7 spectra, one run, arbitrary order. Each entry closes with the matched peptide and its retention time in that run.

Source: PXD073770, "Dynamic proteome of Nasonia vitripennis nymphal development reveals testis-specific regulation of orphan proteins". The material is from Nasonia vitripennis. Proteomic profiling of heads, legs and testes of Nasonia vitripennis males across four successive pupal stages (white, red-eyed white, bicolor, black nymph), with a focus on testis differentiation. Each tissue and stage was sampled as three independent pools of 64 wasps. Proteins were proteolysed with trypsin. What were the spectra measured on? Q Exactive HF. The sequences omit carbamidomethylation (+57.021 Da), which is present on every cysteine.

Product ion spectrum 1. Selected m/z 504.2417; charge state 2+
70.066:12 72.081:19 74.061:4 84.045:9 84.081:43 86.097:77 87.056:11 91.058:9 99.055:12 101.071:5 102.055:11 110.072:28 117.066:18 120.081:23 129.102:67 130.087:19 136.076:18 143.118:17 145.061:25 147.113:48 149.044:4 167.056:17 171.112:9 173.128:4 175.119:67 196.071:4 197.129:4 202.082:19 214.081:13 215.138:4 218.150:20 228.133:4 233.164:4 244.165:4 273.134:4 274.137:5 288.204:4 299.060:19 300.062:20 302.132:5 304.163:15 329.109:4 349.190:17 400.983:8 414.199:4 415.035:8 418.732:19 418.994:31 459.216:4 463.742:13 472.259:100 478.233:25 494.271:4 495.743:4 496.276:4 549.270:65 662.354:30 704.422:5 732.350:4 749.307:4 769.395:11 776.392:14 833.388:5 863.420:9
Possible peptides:
* GSSNLAEMAK (prob. 0.90)
Peaks accounted for: 147.113 is y1; 218.150 is y2; 349.190 is y3; 478.233 is y4; 549.270 is y5; 662.354 is y6; 776.392 is y7; 145.061 is b2; 459.216 is b5; 129.102 is y1-H2O; 130.087 is y1-NH3; 214.081 is b3-H2O; 329.109 is b4-NH3; 117.066 is a2; 84.045 is immonium E-H2O; 84.081 is immonium K-NH3; 86.097 is immonium L/I; 87.056 is immonium N; 102.055 is immonium E
Recorded at 26.3 min

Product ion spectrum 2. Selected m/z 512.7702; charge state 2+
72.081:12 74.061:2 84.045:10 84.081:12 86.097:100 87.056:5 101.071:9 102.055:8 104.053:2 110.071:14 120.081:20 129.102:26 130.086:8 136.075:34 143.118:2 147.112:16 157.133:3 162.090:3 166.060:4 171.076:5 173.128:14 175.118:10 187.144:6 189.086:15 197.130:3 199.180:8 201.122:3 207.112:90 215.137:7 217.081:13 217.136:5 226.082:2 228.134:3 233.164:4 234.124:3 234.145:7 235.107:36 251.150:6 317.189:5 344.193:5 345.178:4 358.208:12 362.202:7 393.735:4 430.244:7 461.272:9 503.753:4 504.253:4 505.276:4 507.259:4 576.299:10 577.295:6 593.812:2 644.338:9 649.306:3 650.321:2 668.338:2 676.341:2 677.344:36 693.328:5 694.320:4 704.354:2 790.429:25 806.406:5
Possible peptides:
* SFITDVQSK (prob. 0.99)
Peaks accounted for: 147.112 is y1; 234.145 is y2; 362.202 is y3; 461.272 is y4; 576.299 is y5; 677.344 is y6; 790.429 is y7; 235.107 is b2; 129.102 is y1-H2O; 130.086 is y1-NH3; 344.193 is y3-H2O; 345.178 is y3-NH3; 207.112 is a2; 504.253 is precursor-NH3++; 187.144 is internal IT-CO; 189.086 is internal TD-CO; 197.130 is internal IT-H2O; 215.137 is internal IT; 217.081 is internal TD; 228.134 is internal VQ; 72.081 is immonium V; 74.061 is immonium T; 84.045 is immonium Q-NH3; 84.081 is immonium K-NH3; 86.097 is immonium L/I; 101.071 is immonium Q; 120.081 is immonium F
Recorded at 42.6 min

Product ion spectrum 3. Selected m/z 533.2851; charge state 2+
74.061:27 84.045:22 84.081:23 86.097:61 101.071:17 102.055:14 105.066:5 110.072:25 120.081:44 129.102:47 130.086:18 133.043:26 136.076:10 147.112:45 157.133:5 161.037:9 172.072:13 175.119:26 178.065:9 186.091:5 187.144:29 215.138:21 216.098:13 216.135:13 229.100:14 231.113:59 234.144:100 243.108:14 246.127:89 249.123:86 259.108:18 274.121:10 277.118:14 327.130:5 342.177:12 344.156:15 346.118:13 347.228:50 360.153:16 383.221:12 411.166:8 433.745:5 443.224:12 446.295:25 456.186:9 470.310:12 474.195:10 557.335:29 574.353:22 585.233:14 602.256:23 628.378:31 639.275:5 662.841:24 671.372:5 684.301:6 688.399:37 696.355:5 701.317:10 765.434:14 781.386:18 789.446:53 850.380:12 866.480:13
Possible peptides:
* EFTNQVISK (prob. 0.99)
Peaks accounted for: 147.112 is y1; 234.144 is y2; 347.228 is y3; 446.295 is y4; 574.353 is y5; 688.399 is y6; 789.446 is y7; 277.118 is b2; 129.102 is y1-H2O; 130.086 is y1-NH3; 216.135 is y2-H2O; 215.138 is y4-NH3++; 671.372 is y6-NH3; 259.108 is b2-H2O; 360.153 is b3-H2O; 474.195 is b4-H2O; 602.256 is b5-H2O; 701.317 is b6-H2O; 102.055 is a1; 249.123 is a2; 216.098 is internal TN; 243.108 is internal NQ; 342.177 is internal NQV; 344.156 is internal TNQ; 443.224 is internal TNQV; 74.061 is immonium T; 84.045 is immonium E-H2O; 84.081 is immonium K-NH3; 86.097 is immonium L/I; 101.071 is immonium Q; 120.081 is immonium F
Further peaks fit a co-eluting peptide: CICQGITHASPVVR/3 at m/z 533.27, with 175.119 is y1; 274.121 is b2; 470.310 is y4; 557.335 is y5; 628.378 is y6; 765.434 is y7; 866.480 is y8
Recorded at 33.2 min

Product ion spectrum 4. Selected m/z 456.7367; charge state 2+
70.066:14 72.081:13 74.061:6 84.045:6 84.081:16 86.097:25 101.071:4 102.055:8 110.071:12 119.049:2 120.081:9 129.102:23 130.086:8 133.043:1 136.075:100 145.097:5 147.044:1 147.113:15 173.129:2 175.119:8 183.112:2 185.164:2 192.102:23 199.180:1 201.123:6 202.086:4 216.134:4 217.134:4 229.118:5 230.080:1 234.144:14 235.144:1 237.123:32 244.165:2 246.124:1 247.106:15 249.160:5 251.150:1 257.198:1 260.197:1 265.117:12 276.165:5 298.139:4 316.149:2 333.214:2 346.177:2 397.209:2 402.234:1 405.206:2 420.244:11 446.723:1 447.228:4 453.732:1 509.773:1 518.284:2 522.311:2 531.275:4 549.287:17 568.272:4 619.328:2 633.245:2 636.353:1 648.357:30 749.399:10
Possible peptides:
* YTVESVSK (prob. 0.99)
Peaks accounted for: 147.113 is y1; 234.144 is y2; 333.214 is y3; 420.244 is y4; 549.287 is y5; 648.357 is y6; 749.399 is y7; 265.117 is b2; 129.102 is y1-H2O; 130.086 is y1-NH3; 216.134 is y2-H2O; 402.234 is y4-H2O; 531.275 is y5-H2O; 247.106 is b2-H2O; 346.177 is b3-H2O; 237.123 is a2; 173.129 is internal TV-CO; 183.112 is internal TV-H2O; 201.123 is internal TV; 229.118 is internal VE; 298.139 is internal VES-H2O; 316.149 is internal VES; 72.081 is immonium V; 74.061 is immonium T; 84.045 is immonium E-H2O; 84.081 is immonium K-NH3; 102.055 is immonium E; 136.075 is immonium Y
Recorded at 22.5 min

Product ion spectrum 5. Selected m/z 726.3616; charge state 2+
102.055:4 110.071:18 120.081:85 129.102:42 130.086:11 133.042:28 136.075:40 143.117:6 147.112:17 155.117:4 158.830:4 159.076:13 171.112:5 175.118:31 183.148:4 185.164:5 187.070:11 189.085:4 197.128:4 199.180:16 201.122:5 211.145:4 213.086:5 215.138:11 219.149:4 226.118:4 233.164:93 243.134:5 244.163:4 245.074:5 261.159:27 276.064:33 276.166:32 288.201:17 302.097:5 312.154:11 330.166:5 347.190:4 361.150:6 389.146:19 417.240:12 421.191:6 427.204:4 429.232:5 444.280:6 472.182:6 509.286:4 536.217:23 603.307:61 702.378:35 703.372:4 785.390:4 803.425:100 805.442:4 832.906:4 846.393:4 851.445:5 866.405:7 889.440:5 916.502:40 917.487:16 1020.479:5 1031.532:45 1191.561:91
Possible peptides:
* FICDITVGEELR (prob. 0.99)
Peaks accounted for: 175.118 is y1; 288.201 is y2; 417.240 is y3; 603.307 is y5; 702.378 is y6; 803.425 is y7; 916.502 is y8; 1031.532 is y9; 1191.561 is y10; 261.159 is b2; 421.191 is b3; 536.217 is b4; 233.164 is a2; 159.076 is internal GE-CO; 187.070 is internal GE; 197.128 is internal IT-H2O; 201.122 is internal TV; 215.138 is internal IT; 243.134 is internal EL; 276.064 is internal CD; 312.154 is internal DIT-H2O; 330.166 is internal DIT; 389.146 is internal ICD; 429.232 is internal DITV; 102.055 is immonium E; 120.081 is immonium F; 133.042 is immonium C(cam)
Recorded at 69.3 min

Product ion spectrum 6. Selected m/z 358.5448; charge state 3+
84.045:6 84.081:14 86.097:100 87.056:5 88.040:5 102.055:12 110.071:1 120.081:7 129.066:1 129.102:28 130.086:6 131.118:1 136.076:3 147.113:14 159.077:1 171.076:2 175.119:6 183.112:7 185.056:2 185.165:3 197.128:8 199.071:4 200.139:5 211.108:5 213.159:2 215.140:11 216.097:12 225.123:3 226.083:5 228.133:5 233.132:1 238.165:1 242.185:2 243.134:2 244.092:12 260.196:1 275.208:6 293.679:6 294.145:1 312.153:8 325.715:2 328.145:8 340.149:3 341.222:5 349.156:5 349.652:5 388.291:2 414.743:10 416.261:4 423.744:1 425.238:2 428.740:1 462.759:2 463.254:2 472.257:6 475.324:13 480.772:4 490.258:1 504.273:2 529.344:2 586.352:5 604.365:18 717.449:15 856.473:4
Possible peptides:
* LNEIESLKK (prob. 0.99)
Peaks accounted for: 147.113 is y1; 275.208 is y2; 388.291 is y3; 475.324 is y4; 238.165 is y4++; 604.365 is y5; 717.449 is y6; 423.744 is y7++; 480.772 is y8++; 228.133 is b2; 129.102 is y1-H2O; 130.086 is y1-NH3; 586.352 is y5-H2O; 293.679 is y5-H2O++; 414.743 is y7-H2O++; 472.257 is y8-NH3++; 211.108 is b2-NH3; 340.149 is b3-NH3; 200.139 is a2; 215.140 is internal EI-CO; 216.097 is internal NE-CO; 225.123 is internal EI-H2O; 226.083 is internal NE-H2O; 242.185 is internal LK; 243.134 is internal EI; 244.092 is internal NE; 84.045 is immonium E-H2O; 84.081 is immonium K-NH3; 86.097 is immonium L/I; 87.056 is immonium N; 102.055 is immonium E
Recorded at 25.2 min

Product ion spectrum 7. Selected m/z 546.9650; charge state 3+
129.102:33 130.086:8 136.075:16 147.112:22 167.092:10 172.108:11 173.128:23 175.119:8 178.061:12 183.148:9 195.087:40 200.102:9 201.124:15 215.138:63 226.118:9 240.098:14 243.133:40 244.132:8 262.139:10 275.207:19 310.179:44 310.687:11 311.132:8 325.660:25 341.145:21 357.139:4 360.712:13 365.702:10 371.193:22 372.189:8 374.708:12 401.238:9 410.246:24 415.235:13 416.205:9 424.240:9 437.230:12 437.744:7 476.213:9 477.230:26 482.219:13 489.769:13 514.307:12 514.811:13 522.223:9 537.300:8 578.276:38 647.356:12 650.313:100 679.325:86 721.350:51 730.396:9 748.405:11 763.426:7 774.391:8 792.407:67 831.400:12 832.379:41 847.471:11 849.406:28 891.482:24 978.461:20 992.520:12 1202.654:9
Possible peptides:
* GHNKPITVLTTSQDK (prob. 0.99)
Peaks accounted for: 147.112 is y1; 262.139 is y2; 477.230 is y4; 578.276 is y5; 679.325 is y6; 792.407 is y7; 891.482 is y8; 992.520 is y9; 1202.654 is y11; 195.087 is b2; 437.230 is b4; 647.356 is b6; 748.405 is b7; 374.708 is b7++; 847.471 is b8; 424.240 is b8++; 129.102 is y1-H2O; 130.086 is y1-NH3; 244.132 is y2-H2O; 372.189 is y3-H2O; 774.391 is y7-H2O; 730.396 is b7-H2O; 365.702 is b7-H2O++; 415.235 is b8-H2O++; 167.092 is a2
Recorded at 21.3 min